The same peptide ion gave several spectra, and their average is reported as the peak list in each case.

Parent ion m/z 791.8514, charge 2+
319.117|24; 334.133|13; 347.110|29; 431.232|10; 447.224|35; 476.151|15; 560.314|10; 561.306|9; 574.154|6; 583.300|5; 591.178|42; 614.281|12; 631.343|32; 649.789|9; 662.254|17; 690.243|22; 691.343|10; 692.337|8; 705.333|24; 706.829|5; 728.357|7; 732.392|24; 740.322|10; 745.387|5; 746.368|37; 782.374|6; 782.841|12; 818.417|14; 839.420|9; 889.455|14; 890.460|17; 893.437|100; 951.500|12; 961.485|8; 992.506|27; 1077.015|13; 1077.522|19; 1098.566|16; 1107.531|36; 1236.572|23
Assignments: y4 447.224 | y5 +I 560.314 | y6 +A 631.343 | y7 +D 746.368 | y8 +F 893.437 | y9 +V 992.506 | y10 +D 1107.531 | y11 +E 1236.572 | b2 +C[+57.0215]W 347.110 | b3 +E 476.151 | b4 +D 591.178 | b5 +V 690.243 | y7-18 728.357 | a2 319.117 | a5 662.254 | prec-18^2+ 782.841 | int. FDA 334.133
Sequence: C[+57.0215]WEDVFDAISNAR
Conf.: 99%
Next best: none
Modifications: carbamidomethylation on C1
Elemental formula: C68H99N19O23S
Bond coverage: 8 of 12

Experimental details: The biological material was derived from Zea mays. Fragmentation | CID.